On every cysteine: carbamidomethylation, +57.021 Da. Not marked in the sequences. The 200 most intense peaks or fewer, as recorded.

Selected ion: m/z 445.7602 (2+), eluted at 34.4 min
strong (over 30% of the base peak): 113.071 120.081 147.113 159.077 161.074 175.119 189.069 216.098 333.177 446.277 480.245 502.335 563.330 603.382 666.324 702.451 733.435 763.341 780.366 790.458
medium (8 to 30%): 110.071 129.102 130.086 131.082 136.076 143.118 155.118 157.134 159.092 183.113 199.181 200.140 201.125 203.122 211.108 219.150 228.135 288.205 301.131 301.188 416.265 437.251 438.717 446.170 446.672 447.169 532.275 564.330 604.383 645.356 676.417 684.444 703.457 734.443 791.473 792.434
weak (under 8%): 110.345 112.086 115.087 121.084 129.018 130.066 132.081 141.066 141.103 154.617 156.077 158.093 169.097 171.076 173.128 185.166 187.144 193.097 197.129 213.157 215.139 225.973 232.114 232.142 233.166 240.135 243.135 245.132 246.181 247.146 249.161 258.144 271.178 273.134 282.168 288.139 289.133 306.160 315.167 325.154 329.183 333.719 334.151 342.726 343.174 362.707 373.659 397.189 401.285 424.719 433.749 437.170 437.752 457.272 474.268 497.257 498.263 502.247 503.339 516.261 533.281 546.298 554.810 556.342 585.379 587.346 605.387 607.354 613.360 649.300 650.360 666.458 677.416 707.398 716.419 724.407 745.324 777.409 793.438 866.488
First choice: GMVTTLLR
Match confidence: highly likely
Lower-ranked matches: n/a
Modifications: none
Monoisotopic mass: 889.5055 Da
Precursor error: +0.4 ppm
Explained intensity: 20%
Bonds covered: 6 of 7
Observed mass: 889.506 Da
Order taken from the database: G1-M2
Annotated peaks:
ion	m/z
imm. R-NH3	112.086
y1-NH3	158.093
a2	161.074
y1	175.119
b2	189.069
y2-NH3	271.178
b3	288.139
y2	288.205
y6-H2O(2+)	342.726
y3	401.285
p-NH3(2+)	437.251
p-NH3(2+) isotope	437.752
y4	502.335
y4 isotope	503.339
y5	603.382
y5 isotope	604.383
y5 2nd isotope	605.387
y6-H2O	684.444
y6	702.451
y6 isotope	703.457

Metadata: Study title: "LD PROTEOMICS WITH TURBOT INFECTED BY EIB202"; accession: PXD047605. The biological source of the sample is Scophthalmus maximus. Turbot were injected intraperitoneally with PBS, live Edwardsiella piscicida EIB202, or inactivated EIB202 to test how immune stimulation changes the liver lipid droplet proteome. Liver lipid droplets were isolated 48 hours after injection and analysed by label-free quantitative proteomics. Experimental condition: material: liver lipid droplets; time: 48 hours post-injection; treatment: PBS injection (control). Digested with trypsin. Mass spectrometer Q Exactive HF, fragmentation HCD.